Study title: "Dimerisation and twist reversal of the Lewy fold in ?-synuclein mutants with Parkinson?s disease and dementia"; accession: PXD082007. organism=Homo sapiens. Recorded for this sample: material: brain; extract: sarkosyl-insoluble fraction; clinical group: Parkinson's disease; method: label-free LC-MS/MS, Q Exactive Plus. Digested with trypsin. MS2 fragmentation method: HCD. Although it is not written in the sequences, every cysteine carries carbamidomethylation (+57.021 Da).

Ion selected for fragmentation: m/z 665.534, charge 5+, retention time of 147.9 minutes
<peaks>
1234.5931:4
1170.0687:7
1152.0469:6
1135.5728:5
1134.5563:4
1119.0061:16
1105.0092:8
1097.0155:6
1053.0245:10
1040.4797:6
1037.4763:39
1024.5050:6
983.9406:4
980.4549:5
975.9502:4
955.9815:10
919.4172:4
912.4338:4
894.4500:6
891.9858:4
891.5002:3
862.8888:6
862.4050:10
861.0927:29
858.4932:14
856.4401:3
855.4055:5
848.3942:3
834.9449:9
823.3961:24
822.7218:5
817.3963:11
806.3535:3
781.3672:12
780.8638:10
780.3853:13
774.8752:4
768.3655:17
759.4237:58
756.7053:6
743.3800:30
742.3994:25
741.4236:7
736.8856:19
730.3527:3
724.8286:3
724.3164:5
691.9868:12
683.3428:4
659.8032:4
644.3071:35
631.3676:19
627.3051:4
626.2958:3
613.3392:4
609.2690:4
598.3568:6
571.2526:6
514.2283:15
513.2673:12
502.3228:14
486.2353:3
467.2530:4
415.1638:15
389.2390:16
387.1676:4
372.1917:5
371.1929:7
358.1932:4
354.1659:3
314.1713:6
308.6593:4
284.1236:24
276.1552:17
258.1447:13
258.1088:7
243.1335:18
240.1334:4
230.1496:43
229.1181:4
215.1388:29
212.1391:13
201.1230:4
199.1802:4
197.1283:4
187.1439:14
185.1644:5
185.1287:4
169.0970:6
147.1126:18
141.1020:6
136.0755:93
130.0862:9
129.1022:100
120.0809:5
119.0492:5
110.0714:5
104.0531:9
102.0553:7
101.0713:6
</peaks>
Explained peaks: y1 +K = 147.1126, y2 +E = 276.1552, y3 +L = 389.2390, y4 +L = 502.3228, y5 +E = 631.3676, y6 +Q = 759.4237, y7 +V = 858.4932, y16^2 = 955.9815, y17^2 +H = 1024.5050, y17^3 = 683.3428, y18^2 +G = 1053.0245, y19^2 +Y = 1134.5563, y19^3 = 756.7053, y20^2 +A = 1170.0687, y20^3 = 780.3853, y21^2 +E = 1234.5931, y21^3 = 823.3961, y22^3 +I = 861.0927, b2 +TK = 230.1496, b5 +PAD = 513.2673, b6 +M = 644.3071, b7 +V = 743.3800, b7^2 = 372.1917, b20^3 = 730.3527, b21^2 +N = 1152.0469, b21^3 = 768.3655, b22^3 +Y = 822.7218, y1-H2O = 129.1022, y1-NH3 = 130.0862, y2-H2O = 258.1447, y6-NH3 = 742.3994, b2-H2O = 212.1391, b6-H2O = 626.2958, internal-PA-CO = 141.1020, internal-PA = 169.0970, internal-IE-CO = 215.1388, internal-IE = 243.1335, internal-QE = 258.1088, internal-PAD = 284.1236, internal-IEA = 314.1713, internal-QEL = 371.1929, internal-PADM = 415.1638, internal-PADMV = 514.2283, Imm-Q = 101.0713, Imm-E = 102.0553, Imm-M = 104.0531, Imm-H = 110.0714, Imm-F = 120.0809, Imm-Y = 136.0755
Likeliest peptide: TKPADMVIEAYGHGQRTFGENYVQELLEK, secure
PTMs: none; Intensity explained: 72%; Backbone bonds with an ion: 19 of 28; Protein match: Pyridoxal phosphate homeostasis protein (PLPBP, O94903); Observed mass: 3322.634 Da; Residues whose order the peaks leave open: T1-K2, P3-D5, G14-E20